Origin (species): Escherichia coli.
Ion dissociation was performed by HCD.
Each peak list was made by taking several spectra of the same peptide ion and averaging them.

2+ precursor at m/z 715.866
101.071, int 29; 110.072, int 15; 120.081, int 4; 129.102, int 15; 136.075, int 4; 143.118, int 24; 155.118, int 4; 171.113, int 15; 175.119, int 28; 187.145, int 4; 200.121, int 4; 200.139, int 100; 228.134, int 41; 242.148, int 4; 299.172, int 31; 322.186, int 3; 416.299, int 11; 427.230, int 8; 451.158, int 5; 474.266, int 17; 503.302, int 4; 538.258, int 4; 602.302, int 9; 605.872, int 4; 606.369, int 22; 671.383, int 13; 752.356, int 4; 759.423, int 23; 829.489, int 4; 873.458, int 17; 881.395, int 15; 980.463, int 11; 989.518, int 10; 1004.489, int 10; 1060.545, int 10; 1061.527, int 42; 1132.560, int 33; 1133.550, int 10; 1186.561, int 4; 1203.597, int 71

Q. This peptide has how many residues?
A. Residues: 13.

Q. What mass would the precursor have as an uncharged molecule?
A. 1429.717 Da, calculated as (m/z − 1.00728) × 2.

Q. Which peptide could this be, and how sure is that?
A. [Carbamidomethyl]-AVAAGMNPMDLKR
Match confidence: very strong, 99%
Could also be: none close

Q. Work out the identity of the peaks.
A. a_1 (101.071), int(VA-28) (143.118), int(VA) (171.113), y_1 (175.119), a_2 (200.139), b_2 (228.134), int(VAA) (242.148), b_3 (299.172), y_3 (416.299), b_5 (427.230), y_11^2 (602.302), y_6 (759.423), y_7 (873.458), y_9 (1061.527), y_10 (1132.560), y_10+i (1133.550), y_11-17 (1186.561), y_11 (1203.597)

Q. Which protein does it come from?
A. Chaperonin GroEL (groEL, P0A6F5), residues 106 to 118.